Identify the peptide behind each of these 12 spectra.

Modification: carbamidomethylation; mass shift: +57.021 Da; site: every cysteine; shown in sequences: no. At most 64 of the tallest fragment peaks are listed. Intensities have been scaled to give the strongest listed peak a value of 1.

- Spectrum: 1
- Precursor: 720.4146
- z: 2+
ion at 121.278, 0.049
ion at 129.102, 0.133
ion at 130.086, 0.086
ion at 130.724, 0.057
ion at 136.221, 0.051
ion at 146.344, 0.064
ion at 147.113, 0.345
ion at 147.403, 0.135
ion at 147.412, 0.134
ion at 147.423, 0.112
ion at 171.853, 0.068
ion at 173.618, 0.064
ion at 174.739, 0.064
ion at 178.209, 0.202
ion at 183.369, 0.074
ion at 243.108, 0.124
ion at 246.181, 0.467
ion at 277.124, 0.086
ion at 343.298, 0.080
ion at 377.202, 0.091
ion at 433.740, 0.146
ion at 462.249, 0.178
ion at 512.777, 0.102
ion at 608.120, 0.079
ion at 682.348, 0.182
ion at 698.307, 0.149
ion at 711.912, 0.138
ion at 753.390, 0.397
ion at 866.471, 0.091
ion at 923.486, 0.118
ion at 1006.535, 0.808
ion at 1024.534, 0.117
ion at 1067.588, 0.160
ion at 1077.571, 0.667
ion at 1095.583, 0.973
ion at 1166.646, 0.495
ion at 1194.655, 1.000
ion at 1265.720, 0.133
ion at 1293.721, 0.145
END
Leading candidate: RVEPAEALGTAVVK, confident
Elemental formula: C63H110N18O20 | Error: +0.2 ppm | Cleavages seen: 8 of 13
Assigned peaks:
- b12, 1194.655
- b11, 1095.583
- b10-H2O, 1006.535
- b11-H2O, 1077.571
- y12-H2O, 1166.646
- y2, 246.181
- b7, 753.390
- y1, 147.113
- b6, 682.348
- b9++, 462.249
- a11, 1067.588
- b8++, 433.740
- b13, 1293.721
- prec-NH3++, 711.912
- y1-H2O, 129.102
- y13-H2O, 1265.720
- b9, 923.486
- b10, 1024.534
- b10++, 512.777
- b7++, 377.202
- b8, 866.471
- y1-NH3, 130.086

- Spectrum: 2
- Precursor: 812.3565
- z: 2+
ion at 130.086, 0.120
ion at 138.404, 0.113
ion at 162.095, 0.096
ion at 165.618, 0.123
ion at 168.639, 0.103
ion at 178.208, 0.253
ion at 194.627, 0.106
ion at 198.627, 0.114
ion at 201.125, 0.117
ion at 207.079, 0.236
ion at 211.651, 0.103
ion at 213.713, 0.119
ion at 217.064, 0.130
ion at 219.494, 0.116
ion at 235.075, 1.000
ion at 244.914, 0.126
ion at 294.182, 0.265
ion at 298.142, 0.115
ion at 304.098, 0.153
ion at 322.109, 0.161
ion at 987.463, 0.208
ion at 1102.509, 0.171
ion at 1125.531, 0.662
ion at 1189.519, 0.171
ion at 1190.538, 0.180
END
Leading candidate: M[Oxidation]SSLSDSCSM[Oxidation]LVFK, probable
Elemental formula: C66H110N16O25S3 | Error: -0.4 ppm | Cleavages seen: 6 of 13
Assigned peaks:
- b2, 235.075
- y10-CH4SO, 1125.531
- y2, 294.182
- a2, 207.079
- y8, 987.463
- y9, 1102.509
- y10, 1189.519
- b3, 322.109
- b3-H2O, 304.098
- b2-H2O, 217.064
- y1-NH3, 130.086
- SL internal, 201.125

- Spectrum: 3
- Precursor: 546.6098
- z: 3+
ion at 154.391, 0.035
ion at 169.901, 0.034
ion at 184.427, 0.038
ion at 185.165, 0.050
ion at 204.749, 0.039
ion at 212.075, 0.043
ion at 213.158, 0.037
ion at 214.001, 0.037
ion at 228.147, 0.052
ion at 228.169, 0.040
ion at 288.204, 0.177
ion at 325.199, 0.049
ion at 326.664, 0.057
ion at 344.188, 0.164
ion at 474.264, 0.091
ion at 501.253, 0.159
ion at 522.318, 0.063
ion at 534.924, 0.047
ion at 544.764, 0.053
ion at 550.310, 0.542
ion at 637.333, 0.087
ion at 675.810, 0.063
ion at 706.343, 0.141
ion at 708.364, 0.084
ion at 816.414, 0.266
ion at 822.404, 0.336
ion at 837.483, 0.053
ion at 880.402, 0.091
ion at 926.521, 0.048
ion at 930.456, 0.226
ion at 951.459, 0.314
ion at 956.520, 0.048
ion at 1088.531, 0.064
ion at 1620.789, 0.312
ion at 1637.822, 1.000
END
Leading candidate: RAPPQHENAYGELR, confident
Elemental formula: C70H108N24O22 | Error: +0.3 ppm | Cleavages seen: 9 of 13
Assigned peaks:
- prec, 1637.822
- b5, 550.310
- y7, 822.404
- y8, 951.459
- b7, 816.414
- b8, 930.456
- y2, 288.204
- b6++, 344.188
- b9++, 501.253
- y4, 474.264
- y5, 637.333
- y6, 708.364
- y9, 1088.531
- a5, 522.318
- b12++, 675.810
- y9++, 544.764
- b2, 228.147
- b3, 325.199

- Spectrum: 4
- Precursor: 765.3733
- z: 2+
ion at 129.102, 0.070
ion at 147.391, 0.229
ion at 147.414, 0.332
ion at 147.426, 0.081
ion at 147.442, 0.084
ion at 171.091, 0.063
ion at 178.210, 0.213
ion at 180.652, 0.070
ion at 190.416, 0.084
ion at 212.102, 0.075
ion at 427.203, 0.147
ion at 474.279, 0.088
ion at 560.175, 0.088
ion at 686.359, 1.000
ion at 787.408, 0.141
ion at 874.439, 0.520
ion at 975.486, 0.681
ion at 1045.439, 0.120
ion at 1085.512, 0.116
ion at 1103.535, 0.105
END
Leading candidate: [Gln->pyro-Glu]-QMALQTSTPVSNNR, probable
Elemental formula: C62H104N20O23S | Error: +1.1 ppm | Cleavages seen: 5 of 13
Assigned peaks:
- y6, 686.359
- y9, 975.486
- y8, 874.439
- b4, 427.203
- y7, 787.408
- y10, 1103.535

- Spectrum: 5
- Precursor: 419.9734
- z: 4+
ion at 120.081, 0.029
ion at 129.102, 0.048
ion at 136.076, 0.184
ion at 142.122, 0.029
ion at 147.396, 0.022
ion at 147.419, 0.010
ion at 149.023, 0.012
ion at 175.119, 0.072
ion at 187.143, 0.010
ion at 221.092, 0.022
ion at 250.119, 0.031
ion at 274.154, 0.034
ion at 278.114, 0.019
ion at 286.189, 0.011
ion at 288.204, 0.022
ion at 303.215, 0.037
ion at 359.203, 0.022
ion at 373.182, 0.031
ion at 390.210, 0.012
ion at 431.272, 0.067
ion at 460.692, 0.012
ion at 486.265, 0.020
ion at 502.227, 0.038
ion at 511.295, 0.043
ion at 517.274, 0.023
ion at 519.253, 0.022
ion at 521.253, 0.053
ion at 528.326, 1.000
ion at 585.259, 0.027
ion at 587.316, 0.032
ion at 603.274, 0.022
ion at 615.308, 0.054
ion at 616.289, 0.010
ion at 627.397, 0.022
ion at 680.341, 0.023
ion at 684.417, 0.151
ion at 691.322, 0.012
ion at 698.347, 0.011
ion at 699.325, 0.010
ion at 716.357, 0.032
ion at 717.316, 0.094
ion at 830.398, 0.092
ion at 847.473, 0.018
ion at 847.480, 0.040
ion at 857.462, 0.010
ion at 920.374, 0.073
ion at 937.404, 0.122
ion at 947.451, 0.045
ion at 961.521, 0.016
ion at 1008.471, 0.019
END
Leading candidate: LTRDETNYGVPQKR, confident
Elemental formula: C71H117N23O24 | Error: +0.2 ppm | Cleavages seen: 10 of 13
Assigned peaks:
- y4, 528.326
- imm(Y), 136.076
- y6, 684.417
- b7, 830.398
- y1, 175.119
- y3, 431.272
- b5, 615.308
- y4-NH3, 511.295
- y7, 847.480
- TRDE internal, 502.227
- y2, 303.215
- a5, 587.316
- b6, 716.357
- NY-CO internal, 250.119
- TRD internal, 373.182
- YG internal, 221.092
- y5, 627.397
- b4, 486.265
- NY internal, 278.114
- y8, 961.521
- b6-H2O, 698.347
- y2-NH3, 286.189
- a2, 187.143
- b6-NH3, 699.325

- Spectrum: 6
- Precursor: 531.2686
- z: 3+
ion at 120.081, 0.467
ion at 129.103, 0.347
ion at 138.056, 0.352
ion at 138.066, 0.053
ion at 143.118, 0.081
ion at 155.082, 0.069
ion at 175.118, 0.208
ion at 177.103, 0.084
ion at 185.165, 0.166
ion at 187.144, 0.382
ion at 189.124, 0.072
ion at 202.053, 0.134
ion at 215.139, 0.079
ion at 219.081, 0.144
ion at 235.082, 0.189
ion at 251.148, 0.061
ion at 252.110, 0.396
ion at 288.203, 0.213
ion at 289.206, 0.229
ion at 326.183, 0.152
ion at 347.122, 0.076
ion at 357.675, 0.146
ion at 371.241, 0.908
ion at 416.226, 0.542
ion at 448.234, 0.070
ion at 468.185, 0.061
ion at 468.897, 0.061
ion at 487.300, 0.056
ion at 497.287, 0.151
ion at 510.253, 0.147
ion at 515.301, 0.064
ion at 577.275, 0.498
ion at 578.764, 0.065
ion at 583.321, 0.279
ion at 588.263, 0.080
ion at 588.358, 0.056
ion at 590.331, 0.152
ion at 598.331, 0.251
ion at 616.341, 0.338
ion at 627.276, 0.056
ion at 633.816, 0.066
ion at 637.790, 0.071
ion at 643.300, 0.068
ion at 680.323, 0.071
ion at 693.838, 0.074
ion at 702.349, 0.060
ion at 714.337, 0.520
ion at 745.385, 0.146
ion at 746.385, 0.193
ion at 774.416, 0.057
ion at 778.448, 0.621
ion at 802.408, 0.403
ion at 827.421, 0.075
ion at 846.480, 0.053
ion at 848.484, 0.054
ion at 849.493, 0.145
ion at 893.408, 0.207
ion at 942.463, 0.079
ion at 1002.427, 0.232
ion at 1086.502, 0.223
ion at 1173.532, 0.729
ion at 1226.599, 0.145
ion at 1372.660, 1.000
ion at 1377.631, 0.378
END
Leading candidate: NHSEMSKPELLHIG, confident
Elemental formula: C68H110N20O22S | Error: +1.0 ppm | Cleavages seen: 7 of 13
Assigned peaks:
- y7, 778.448
- b10++, 577.275
- b2, 252.110
- b2-NH3, 235.082
- y3, 326.183
- y9++, 497.287
- y2, 189.124
- b11++, 633.816
- b4, 468.185
- b12++, 702.349

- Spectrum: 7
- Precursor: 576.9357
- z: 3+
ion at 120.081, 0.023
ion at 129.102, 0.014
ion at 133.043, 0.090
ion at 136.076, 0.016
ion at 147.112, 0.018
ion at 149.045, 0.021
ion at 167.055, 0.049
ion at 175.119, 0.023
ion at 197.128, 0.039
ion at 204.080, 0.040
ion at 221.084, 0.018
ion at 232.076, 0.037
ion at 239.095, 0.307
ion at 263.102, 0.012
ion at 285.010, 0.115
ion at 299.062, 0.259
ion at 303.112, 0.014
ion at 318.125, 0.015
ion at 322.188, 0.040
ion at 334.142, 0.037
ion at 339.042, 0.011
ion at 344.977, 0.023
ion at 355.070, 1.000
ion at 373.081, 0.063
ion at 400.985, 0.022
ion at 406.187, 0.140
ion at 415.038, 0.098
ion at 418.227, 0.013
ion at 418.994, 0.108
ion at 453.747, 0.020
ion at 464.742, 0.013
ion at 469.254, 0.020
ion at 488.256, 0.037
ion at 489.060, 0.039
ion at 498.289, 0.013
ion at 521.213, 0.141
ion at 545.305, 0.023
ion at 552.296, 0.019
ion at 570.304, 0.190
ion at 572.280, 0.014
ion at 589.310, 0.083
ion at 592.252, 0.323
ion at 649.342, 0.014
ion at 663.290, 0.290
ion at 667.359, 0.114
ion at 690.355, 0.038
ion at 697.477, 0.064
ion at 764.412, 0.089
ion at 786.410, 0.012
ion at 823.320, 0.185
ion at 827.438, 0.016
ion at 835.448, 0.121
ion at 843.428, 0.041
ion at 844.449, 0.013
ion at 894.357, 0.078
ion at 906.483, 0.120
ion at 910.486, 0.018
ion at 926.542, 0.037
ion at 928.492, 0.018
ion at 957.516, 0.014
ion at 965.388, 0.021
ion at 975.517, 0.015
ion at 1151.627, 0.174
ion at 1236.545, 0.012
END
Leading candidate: ALHFTPPAACAADACR, confident
Elemental formula: C73H113N23O22S2 | Error: -1.1 ppm | Cleavages seen: 12 of 15
Assigned peaks:
- y5, 592.252
- y6, 663.290
- b5, 570.304
- y7, 823.320
- y4, 521.213
- y3, 406.187
- b8, 835.448
- b9, 906.483
- b6, 667.359
- imm(C(cam)), 133.043
- b7, 764.412
- y8, 894.357
- b3, 322.188
- y1, 175.119
- imm(F), 120.081
- y9, 965.388
- b4, 469.254
- b9++, 453.747
- b5-H2O, 552.296
- y2-NH3, 318.125
- AAC internal, 303.112
- b6-H2O, 649.342
- b8++, 418.227

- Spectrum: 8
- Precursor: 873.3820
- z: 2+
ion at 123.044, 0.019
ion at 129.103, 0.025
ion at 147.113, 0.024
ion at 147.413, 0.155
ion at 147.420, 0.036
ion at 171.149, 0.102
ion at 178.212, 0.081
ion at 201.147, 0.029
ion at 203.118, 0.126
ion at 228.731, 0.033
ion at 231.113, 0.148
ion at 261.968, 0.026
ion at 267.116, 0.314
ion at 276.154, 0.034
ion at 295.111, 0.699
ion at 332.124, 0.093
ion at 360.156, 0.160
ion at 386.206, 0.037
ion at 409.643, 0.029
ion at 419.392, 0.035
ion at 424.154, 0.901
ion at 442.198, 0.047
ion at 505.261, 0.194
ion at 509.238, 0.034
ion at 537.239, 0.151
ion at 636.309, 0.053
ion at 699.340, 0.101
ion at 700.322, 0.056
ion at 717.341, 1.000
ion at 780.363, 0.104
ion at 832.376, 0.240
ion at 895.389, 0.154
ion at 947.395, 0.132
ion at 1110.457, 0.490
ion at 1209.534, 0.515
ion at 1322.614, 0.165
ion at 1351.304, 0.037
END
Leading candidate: M[Oxidation]FEIVYDDPDTQEK, confident
Elemental formula: C76H112N16O29S | Error: -0.4 ppm | Cleavages seen: 10 of 13
Assigned peaks:
- y6, 717.341
- b3, 424.154
- b2, 295.111
- y10, 1209.534
- y9, 1110.457
- a2, 267.116
- y7, 832.376
- y4, 505.261
- y11, 1322.614
- b3-CH4SO, 360.156
- b4, 537.239
- b2-CH4SO, 231.113
- y8, 947.395
- y6-H2O, 699.340
- y6-NH3, 700.322
- b5, 636.309
- y3-H2O, 386.206
- y2, 276.154
- y1-H2O, 129.103
- y1, 147.113

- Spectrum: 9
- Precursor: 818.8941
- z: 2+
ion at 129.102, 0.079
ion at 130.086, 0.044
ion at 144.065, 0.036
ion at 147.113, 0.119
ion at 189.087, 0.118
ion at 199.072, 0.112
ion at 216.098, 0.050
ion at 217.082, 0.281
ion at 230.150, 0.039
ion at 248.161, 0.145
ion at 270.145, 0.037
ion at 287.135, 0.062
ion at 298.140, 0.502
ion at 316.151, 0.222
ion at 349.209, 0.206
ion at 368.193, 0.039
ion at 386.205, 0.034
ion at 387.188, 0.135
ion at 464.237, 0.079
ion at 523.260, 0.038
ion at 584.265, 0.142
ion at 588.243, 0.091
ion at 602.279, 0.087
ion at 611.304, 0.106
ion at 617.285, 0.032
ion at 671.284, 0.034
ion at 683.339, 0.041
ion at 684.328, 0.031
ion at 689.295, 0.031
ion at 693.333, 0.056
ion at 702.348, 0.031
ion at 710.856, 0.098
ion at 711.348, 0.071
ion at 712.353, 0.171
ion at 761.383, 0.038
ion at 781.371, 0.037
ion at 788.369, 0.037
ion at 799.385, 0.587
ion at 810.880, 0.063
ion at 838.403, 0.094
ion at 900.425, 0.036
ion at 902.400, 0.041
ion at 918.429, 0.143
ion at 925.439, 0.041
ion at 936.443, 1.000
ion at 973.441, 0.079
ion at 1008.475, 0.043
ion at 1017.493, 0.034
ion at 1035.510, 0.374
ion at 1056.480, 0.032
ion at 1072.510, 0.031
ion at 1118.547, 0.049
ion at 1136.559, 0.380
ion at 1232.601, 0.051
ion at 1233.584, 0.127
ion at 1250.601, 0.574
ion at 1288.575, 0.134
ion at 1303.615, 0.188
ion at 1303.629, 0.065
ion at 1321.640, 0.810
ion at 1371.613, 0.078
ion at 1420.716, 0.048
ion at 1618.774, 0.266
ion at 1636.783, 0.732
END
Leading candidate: DTVANTVHSTFDTTK, confident
Elemental formula: C69H109N19O27 | Error: -0.2 ppm | Cleavages seen: 14 of 14
Assigned peaks:
- y8, 936.443
- y12, 1321.640
- prec, 1636.783
- y7, 799.385
- y11, 1250.601
- b3-H2O, 298.140
- y10, 1136.559
- y9, 1035.510
- b2, 217.082
- b3, 316.151
- y3, 349.209
- y6, 712.353
- y2, 248.161
- y8-H2O, 918.429
- b6-H2O, 584.265
- b4, 387.188
- b12, 1288.575
- y11-NH3, 1233.584
- y1, 147.113
- a2, 189.087
- b2-H2O, 199.072
- y5, 611.304
- y13++, 710.856
- b8, 838.403
- b6, 602.279
- y4, 464.237
- y1-H2O, 129.102
- b13-H2O, 1371.613
- y12-H2O, 1303.629
- ANT internal, 287.135
- y11-H2O, 1232.601
- NT internal, 216.098
- y10-H2O, 1118.547
- y13, 1420.716
- y1-NH3, 130.086
- b10-H2O, 1008.475
- b9, 925.439
- b7-H2O, 683.339
- y2-H2O, 230.150
- y14++, 761.383
- y7-H2O, 781.371
- y9-H2O, 1017.493
- TVAN internal, 386.205
- b7-NH3, 684.328
- y13-NH3++, 702.348

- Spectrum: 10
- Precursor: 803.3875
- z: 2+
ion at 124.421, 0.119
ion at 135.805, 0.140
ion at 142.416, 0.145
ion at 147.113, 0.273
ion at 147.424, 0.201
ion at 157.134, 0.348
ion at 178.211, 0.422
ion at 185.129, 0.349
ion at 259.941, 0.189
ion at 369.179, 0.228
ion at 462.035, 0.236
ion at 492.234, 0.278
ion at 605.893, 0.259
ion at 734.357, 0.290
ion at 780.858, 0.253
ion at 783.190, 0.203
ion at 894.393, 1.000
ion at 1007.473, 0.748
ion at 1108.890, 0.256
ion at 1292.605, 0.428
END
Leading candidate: LAEGDLLCEIETDK, confident
Elemental formula: C67H112N16O27S | Error: +0.1 ppm | Cleavages seen: 7 of 13
Assigned peaks:
- y7, 894.393
- y8, 1007.473
- y11, 1292.605
- b2, 185.129
- a2, 157.134
- y6, 734.357
- y4, 492.234
- y1, 147.113

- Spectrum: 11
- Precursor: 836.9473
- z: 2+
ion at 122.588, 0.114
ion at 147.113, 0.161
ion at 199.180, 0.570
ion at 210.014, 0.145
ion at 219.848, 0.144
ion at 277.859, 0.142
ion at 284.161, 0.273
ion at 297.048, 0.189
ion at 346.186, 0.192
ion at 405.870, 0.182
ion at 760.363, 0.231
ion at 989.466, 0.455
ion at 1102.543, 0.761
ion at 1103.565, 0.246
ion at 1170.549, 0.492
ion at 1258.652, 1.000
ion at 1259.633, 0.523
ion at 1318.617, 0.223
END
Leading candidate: STLIGVLTQGELDNGR, probable
Elemental formula: C70H121N21O26 | Error: +0.5 ppm | Cleavages seen: 5 of 15
Assigned peaks:
- y12, 1258.652
- y10, 1102.543
- y9, 989.466
- b3-H2O, 284.161
- y7, 760.363
- y3, 346.186

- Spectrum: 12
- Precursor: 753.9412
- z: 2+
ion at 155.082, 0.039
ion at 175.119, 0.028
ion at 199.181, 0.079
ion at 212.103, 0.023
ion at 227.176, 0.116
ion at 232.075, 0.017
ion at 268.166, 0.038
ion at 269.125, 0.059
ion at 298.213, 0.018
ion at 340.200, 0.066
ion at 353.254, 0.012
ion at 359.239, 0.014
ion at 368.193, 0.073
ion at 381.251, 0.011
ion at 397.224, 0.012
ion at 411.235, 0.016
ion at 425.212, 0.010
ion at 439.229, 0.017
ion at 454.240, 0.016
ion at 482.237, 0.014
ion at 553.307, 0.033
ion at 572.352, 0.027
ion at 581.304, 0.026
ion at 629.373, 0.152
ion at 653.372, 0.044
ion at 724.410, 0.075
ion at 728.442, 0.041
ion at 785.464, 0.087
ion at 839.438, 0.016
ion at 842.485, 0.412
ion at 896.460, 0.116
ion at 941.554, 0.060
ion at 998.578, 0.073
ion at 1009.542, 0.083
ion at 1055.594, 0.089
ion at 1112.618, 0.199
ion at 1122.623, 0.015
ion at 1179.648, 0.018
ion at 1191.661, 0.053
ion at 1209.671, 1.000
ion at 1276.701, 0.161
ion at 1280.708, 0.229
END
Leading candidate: LLAPGGGVGGVGGGVALR, confident
Elemental formula: C66H115N21O19 | Error: +0.0 ppm | Cleavages seen: 13 of 17
Assigned peaks:
- y15, 1209.671
- y10, 842.485
- y16, 1280.708
- y14, 1112.618
- y7, 629.373
- b2, 227.176
- y13, 1055.594
- y9, 785.464
- a2, 199.181
- y12, 998.578
- PGGGV internal, 368.193
- y11, 941.554
- PGGG internal, 269.125
- y8, 728.442
- PG internal, 155.082
- y1, 175.119
- y6, 572.352
- PGG internal, 212.103
- b3, 298.213
- y3, 359.239
- PGGGVG internal, 425.212

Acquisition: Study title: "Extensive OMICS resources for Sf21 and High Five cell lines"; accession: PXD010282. Organisms in this study: Spodoptera frugiperda and Trichoplusia ni. Protease: trypsin. Fragment m/z values are singly charged equivalents where a charge could be assigned, and as recorded otherwise.